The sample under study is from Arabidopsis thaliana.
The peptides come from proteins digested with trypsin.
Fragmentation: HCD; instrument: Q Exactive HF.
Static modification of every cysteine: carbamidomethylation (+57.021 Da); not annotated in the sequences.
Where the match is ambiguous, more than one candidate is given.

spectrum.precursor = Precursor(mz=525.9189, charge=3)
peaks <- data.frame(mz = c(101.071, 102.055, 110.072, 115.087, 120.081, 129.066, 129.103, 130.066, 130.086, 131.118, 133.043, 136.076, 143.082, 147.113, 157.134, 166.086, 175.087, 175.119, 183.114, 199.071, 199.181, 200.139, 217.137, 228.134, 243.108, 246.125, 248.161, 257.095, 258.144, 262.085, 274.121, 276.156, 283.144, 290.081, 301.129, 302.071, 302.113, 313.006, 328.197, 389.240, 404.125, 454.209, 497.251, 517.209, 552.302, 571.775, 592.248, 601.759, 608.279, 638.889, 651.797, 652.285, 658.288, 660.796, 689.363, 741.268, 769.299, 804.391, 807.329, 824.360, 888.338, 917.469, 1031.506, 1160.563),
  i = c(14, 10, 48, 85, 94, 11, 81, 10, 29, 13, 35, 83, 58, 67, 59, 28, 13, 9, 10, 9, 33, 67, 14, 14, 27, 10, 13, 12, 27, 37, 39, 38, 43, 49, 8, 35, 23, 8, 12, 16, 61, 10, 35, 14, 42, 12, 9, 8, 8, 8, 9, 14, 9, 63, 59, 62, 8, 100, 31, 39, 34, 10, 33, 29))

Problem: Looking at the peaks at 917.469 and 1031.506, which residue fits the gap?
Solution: Peak-to-peak difference 114.037; matches asparagine (N), residue mass 114.043.

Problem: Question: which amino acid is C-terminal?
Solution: Lysine, symbol K.

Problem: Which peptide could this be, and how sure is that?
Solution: AAICENIN[Deamidated]HYIEK 99%

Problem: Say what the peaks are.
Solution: 147.113 (y1) | 276.156 (y2) | 389.240 (y3) | 552.302 (y4) | 689.363 (y5) | 804.391 (y6) | 917.469 (y7) | 1031.506 (y8) | 1160.563 (y9) | 660.796 (y10^2) | 143.082 (b2) | 129.103 (y1-H2O) | 130.086 (y1-NH3) | 258.144 (y2-H2O) | 130.066 (y2-NH3^2) | 571.775 (y9-H2O^2) | 651.797 (y10-H2O^2) | 652.285 (y10-NH3^2) | 115.087 (a2) | 200.139 (internal NI-CO) | 228.134 (internal NI) | 246.125 (internal IC-CO) | 262.085 (internal CE-CO) | 274.121 (internal IC) | 290.081 (internal CE) | 301.129 (internal HY) | 404.125 (internal CEN) | 517.209 (internal ICEN) | 102.055 (immonium E) | 110.072 (immonium H) | 133.043 (immonium C(cam)) | 136.076 (immonium Y)

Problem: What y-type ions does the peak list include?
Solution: y1, y2, y3, y4, y5, y6, y7, y8, y9 and y10.

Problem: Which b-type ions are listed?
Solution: b2.